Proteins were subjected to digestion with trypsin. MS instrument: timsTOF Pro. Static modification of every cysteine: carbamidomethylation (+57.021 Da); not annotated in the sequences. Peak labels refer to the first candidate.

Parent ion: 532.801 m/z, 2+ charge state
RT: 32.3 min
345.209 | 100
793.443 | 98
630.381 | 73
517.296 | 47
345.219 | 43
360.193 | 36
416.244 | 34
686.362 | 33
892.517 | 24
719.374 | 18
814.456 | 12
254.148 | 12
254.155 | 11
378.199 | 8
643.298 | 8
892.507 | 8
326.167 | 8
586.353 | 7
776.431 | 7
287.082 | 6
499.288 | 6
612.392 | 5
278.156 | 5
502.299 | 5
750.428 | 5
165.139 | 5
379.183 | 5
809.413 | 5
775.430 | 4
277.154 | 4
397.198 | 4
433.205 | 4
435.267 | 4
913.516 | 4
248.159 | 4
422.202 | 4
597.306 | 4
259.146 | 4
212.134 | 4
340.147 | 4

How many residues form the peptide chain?
Residue count: 10.

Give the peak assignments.
y2 +TK (248.159), y3 +P (345.209), y4 +A (416.244), y5 +T (517.296), y6 +L (630.381), y7 +Y (793.443), y8 +V (892.517), y5-H2O (499.288), y7-H2O (775.430), b3-H2O (254.148), internal YL (277.154), internal YLT-H2O (360.193), internal YLT (378.199)

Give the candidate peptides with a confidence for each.
* ATVYLTAPTK	confident, 99%